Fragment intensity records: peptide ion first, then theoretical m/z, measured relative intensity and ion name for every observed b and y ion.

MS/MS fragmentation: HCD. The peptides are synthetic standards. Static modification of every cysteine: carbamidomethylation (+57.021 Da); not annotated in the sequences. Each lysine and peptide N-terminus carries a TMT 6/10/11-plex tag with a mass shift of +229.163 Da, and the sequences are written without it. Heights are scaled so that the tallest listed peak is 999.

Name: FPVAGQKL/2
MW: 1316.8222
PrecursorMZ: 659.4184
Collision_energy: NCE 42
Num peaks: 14
377.239 999 b1
471.303 20 y7++
474.291 130 b2
489.360 290 y2
573.360 170 b3
593.871 20 b7++
617.418 80 y3
644.397 110 b4
674.440 310 y4
701.418 50 b5
745.477 390 y5
829.477 70 b6
844.545 90 y6
941.598 549 y7

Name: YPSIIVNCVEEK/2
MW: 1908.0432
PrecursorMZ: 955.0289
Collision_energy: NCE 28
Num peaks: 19
376.276 240 y1
393.234 999 b1
490.286 30 b2
505.318 170 y2
577.318 60 b3
634.361 100 y3
690.402 110 b4
733.429 50 y4
758.916 240 y11++
803.486 160 b5
893.460 80 y5
902.555 110 b6
1007.503 180 y6
1016.598 60 b7
1106.571 140 y7
1219.655 110 y8
1275.697 40 b9
1404.740 30 b10
1516.824 250 y11

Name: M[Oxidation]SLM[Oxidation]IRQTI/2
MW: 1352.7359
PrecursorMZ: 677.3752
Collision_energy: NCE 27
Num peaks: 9
233.150 200 y2
377.206 799 b1
497.275 999 b6++
517.309 200 y4
561.304 400 b7++
611.828 999 b8++
724.357 400 b4
837.441 200 b5
977.545 400 y8

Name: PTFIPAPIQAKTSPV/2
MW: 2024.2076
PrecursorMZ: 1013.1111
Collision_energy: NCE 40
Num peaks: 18
215.139 50 y2
327.223 10 b1
428.271 549 b2
575.339 999 b3
688.423 450 b4
760.477 90 y5
785.476 30 b5
812.005 40 b11++
831.514 80 y6
856.513 80 b6
862.529 10 b12++
906.045 10 b13++
959.572 50 y7
1066.650 10 b8
1169.709 80 y9
1194.708 20 b9
1240.746 20 y10
1337.799 90 y11

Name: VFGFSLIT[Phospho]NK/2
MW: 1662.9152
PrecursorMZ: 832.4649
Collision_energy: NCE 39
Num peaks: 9
329.239 999 b1
376.276 360 y1
476.307 330 b2
490.319 420 y2
533.328 300 b3
680.397 250 b4
767.429 320 b5
880.513 180 b6
993.597 70 b7

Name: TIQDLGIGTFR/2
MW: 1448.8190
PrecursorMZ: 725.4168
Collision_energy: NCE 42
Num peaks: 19
175.119 939 y1
322.187 170 y2
331.218 989 b1
423.235 70 y3
444.302 410 b2
480.257 160 y4
572.361 220 b3
593.341 60 y5
650.362 180 y6
687.387 999 b4
763.446 989 y7
800.472 150 b5
857.493 539 b6
878.473 110 y8
970.577 60 b7
1006.532 90 y9
1027.599 60 b8
1119.616 100 y10
1128.646 20 b9